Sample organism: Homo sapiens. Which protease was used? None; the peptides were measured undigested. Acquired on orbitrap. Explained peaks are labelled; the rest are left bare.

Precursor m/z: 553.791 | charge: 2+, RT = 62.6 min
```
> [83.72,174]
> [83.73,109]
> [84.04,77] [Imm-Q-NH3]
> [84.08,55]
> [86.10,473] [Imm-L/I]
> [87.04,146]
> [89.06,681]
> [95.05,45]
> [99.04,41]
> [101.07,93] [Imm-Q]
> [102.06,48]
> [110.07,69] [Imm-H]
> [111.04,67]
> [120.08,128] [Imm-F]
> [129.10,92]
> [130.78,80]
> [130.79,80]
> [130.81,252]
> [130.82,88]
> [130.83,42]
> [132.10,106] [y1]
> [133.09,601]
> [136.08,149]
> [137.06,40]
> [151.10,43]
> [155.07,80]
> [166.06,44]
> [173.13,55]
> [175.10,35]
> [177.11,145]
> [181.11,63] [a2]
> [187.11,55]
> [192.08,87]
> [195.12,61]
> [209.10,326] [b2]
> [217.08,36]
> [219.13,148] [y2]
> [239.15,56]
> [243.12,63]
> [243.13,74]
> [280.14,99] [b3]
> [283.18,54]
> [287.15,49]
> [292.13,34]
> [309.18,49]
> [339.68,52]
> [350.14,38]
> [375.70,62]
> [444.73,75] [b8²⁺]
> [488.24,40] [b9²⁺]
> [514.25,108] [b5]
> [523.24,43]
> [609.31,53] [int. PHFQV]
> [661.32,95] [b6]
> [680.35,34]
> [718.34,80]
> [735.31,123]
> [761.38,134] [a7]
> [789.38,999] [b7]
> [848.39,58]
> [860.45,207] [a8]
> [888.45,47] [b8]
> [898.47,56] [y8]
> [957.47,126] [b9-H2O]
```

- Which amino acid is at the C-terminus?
  Leucine or isoleucine [L/I].

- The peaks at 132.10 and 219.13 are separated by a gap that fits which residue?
  They sit 87.03 apart, and that matches serine (S) (residue mass 87.03).

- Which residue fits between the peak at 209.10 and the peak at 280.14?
  The residue mass of alanine (A) is 71.04, which matches the gap of 71.04.

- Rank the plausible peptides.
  {"AHAPHFQVSL": "99%"}

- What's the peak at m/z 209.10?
  The signal at m/z 209.10 is annotated b2: the first 2 residues (AH), charge 1+.

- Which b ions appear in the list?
  b2, b3, b5, b6, b7, b8 and b9.